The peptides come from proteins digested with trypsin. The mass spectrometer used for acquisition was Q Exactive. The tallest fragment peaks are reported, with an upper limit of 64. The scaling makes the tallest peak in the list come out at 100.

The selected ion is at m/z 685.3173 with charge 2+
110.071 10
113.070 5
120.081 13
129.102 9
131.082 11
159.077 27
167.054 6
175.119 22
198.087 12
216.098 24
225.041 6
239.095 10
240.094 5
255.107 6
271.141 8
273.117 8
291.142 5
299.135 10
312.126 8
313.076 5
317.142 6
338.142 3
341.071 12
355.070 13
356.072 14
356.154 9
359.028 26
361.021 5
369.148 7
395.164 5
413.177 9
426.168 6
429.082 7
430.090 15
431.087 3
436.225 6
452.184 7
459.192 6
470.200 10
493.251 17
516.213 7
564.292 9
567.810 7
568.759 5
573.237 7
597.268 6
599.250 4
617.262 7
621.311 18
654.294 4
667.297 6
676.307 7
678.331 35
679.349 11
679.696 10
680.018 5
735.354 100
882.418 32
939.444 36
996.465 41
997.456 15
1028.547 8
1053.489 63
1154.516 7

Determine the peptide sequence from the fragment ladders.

The 2+ precursor at m/z 685.3173 corresponds to a neutral mass of 1368.620 Da.

Reading from the C-terminal end, the y series starts at water plus a proton (19.018):
y1 175.119: +156.101 = R
y ion 493.251: +318.132 = a gap that this step does not resolve
y ion 564.292: +71.041 = A
y ion 621.311: +57.019 = G
y ion 678.331: +57.020 = G
y ion 735.354: +57.023 = G
y ion 882.418: +147.064 = F
y ion 939.444: +57.026 = G
y ion 996.465: +57.021 = G
y ion 1053.489: +57.024 = G
Delta mass, final y ion to intact peptide (MH+): 316.14 = a gap that could be C(+57.02) + R

Reading from the N-terminal end, the b series starts at a proton (1.007):
b2 159.077: +158.070 = a gap that could be A + S, or G + T
b3 216.098: +57.021 = G
b4 317.142: +101.044 = T

Reading, N- to C-terminus: <gap 158.070>GTGGGFGGGA<gap 318.132>R (unresolved stretches are given as masses).

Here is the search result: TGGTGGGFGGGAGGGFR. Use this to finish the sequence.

Gap 158.070 -> TG (158.069)
Gap 318.132 -> GGGF (318.133)
Its calculated mass is 1368.617 Da, and the precursor gives 1368.620.

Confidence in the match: 99%
Annotated peaks:
mz,ion
120.081,imm. F
131.082,a2
159.077,b2
175.119,y1
198.087,b3-H2O
216.098,b3
299.135,b4-H2O
317.142,b4
356.154,b5-H2O
413.177,b6-H2O
470.200,b7-H2O
493.251,y5
564.292,y6
617.262,b8-H2O
621.311,y7
676.307,precursor-H2O++
678.331,y8
735.354,y9
882.418,y10
939.444,y11
996.465,y12
1053.489,y13